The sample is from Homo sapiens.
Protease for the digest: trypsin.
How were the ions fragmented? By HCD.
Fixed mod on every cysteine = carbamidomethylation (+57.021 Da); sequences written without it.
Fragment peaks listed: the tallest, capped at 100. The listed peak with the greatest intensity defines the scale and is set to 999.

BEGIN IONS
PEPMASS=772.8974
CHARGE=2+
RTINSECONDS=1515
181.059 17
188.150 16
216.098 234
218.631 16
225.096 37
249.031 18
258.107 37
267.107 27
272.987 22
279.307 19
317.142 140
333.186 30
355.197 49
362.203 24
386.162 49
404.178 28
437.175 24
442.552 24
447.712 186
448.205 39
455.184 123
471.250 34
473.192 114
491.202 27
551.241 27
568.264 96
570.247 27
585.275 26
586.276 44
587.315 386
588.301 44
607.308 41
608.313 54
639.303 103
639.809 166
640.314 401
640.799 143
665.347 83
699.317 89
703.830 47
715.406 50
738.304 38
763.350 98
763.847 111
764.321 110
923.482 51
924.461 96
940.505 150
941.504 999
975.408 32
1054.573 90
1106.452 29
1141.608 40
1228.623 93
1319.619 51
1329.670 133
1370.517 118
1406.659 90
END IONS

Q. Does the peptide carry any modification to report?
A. Yes: deamidation on Q8.

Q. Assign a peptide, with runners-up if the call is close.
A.
- SQTSSIPQ[+0.9840]KPQTNK (99%)

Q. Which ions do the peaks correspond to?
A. 216.10 = b2, 317.14 = b3, 355.20 = internal-PQ[+0.9840]K, 362.20 = y3, 386.16 = b4-H2O, 404.18 = b4, 471.25 = y8^2, 473.19 = b5-H2O, 491.20 = b5, 586.28 = b6-H2O, 587.32 = y5, 665.35 = y12^2, 715.41 = y6, 923.48 = y8-H2O, 924.46 = y8-NH3, 941.50 = y8, 1054.57 = y9, 1141.61 = y10, 1228.62 = y11, 1329.67 = y12

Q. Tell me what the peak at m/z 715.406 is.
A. What appears at m/z 715.406 is y6, namely the last 6 residues (KPQTNK), charge 1+.

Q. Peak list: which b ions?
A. b2, b3, b4 and b5.